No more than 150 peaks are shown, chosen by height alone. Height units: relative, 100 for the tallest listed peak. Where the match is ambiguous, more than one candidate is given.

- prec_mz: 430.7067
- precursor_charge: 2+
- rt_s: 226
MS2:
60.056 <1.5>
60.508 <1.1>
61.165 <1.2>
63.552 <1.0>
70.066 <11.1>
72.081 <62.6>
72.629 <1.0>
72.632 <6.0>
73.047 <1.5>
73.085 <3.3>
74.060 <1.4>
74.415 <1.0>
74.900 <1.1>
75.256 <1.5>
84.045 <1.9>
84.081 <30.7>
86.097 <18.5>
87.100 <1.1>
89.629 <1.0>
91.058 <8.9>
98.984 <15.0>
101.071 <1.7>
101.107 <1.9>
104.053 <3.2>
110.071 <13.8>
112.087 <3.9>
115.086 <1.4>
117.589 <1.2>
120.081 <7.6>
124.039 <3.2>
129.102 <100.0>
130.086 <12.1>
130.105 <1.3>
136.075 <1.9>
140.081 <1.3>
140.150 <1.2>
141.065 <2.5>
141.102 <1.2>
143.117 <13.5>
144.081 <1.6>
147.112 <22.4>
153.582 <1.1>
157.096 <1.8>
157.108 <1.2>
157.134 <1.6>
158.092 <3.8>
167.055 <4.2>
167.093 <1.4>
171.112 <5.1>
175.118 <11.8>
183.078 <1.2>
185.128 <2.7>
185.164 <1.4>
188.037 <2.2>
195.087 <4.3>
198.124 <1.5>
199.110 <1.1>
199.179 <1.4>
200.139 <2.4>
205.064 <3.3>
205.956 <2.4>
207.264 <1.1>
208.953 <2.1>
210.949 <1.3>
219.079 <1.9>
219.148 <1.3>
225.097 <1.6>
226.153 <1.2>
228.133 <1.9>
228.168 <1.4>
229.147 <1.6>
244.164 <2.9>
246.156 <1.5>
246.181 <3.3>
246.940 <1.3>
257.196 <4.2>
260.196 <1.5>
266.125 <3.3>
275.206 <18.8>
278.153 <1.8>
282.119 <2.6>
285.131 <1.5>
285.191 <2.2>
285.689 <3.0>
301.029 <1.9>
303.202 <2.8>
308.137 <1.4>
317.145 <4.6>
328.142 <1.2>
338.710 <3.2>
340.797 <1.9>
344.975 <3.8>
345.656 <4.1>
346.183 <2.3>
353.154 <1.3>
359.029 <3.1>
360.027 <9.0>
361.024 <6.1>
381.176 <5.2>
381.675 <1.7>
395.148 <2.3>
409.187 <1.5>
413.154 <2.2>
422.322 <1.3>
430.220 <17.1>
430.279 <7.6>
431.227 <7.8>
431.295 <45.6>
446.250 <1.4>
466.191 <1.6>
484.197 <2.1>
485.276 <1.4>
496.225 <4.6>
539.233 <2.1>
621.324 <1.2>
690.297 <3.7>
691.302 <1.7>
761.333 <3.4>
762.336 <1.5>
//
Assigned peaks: [(147.11, "y1+ +K"), (278.15, "y2+ +M"), (409.19, "y3+ +M"), (496.23, "y4+ +S"), (317.15, "y5++ +H"), (690.30, "y6+ +G"), (345.66, "y6++"), (761.33, "y7+ +A"), (381.18, "y7++"), (171.11, "b2+ +VA"), (228.13, "b3+ +G"), (129.10, "y1-H2O+"), (130.09, "y1-NH3+"), (308.14, "y5-H2O++"), (143.12, "a2+"), (200.14, "a3+"), (266.13, "AGH internal"), (282.12, "GHS internal"), (353.15, "AGHS internal"), (72.08, "imm(V)"), (84.08, "imm(K-NH3)"), (101.11, "imm(K)"), (104.05, "imm(M)"), (110.07, "imm(H)"), (130.11, "y1-H2O+ iso1"), (381.68, "y7++ iso1"), (691.30, "y6+ iso1"), (762.34, "y7+ iso1")]
Proposed peptides:
1. VAGHSMMK: 99%
Modified residues: none
Calculated monoisotopic mass: 859.4044 Da
Mass error: -6.5 ppm
Share of listed intensity explained: 48%
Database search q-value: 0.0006
From protein: Dihydroxy-acid dehydratase (ilvD, A0A0K2GGT9)
Residues: 396-403
Species: Nitrospira moscoviensis
Precursor neutral mass: 859.399 Da
Residues whose order the peaks leave open: none

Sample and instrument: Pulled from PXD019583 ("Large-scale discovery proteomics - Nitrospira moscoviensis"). Sample organism: Nitrospira moscoviensis. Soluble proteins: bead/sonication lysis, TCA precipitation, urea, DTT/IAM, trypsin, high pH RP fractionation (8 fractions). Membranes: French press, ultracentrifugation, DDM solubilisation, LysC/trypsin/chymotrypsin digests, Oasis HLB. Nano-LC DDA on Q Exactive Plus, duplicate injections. The sample: run type: fraction series; strain: M-1; genome: NZ_CP011801.1; material: cells; medium: NOB mineral salts medium with nitrite; setting: membrane bioreactor, steady state; extract: soluble protein fraction, high pH reversed-phase fractionated; fraction: high pH fraction 3. The enzyme used for digestion was trypsin.